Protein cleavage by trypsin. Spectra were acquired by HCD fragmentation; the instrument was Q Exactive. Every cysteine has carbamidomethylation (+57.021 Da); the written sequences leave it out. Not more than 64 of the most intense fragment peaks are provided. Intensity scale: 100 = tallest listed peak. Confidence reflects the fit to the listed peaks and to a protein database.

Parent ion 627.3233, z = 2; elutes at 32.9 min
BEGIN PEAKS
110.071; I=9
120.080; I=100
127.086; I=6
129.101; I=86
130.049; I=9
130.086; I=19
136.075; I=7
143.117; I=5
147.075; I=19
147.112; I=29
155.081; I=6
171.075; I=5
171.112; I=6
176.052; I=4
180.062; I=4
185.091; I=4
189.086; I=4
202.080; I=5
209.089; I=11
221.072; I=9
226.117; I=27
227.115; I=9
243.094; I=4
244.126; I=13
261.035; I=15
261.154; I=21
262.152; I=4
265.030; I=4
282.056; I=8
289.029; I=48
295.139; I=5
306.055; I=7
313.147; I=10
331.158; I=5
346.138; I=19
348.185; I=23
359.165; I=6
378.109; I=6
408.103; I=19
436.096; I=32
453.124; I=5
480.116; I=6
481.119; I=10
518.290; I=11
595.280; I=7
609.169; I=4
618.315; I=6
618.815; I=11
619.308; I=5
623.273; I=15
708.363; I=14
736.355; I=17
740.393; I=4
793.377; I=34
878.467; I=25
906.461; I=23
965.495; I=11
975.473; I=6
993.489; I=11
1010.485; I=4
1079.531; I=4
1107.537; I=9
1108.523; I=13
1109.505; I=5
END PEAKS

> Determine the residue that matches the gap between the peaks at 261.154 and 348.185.
The difference is 87.031, which corresponds to serine (S), residue mass 87.032.

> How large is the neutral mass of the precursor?
From (m/z − 1.00728) × 2 we get 1252.632 Da.

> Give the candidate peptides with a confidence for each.
SRDTYIGLSNK (confidence 99%)

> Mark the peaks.
129.101 → y1-H2O
793.377 → b7
147.112 → y1
878.467 → a8
906.461 → b8
348.185 → y3
261.154 → y2
130.086 → y1-NH3
736.355 → b6
623.273 → b5
708.363 → a6
244.126 → y2-NH3
518.290 → y5
618.815 → p-NH3++
965.495 → a9
993.489 → b9
227.115 → b2-NH3
1107.537 → b10
595.280 → a5
136.075 → immonium Y
618.315 → p-H2O++
359.165 → b3
975.473 → b9-H2O
331.158 → y3-NH3

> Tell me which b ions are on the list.
b3, b5, b6, b7, b8, b9 and b10.

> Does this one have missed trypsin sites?
1, on the C-terminal side of R2.

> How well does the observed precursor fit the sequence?
The calculated m/z comes out at 627.3279, for an error of -7.3 ppm.

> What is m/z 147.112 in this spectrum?
The identity of the m/z 147.112 peak is y1: the last residue (K), charge 1+.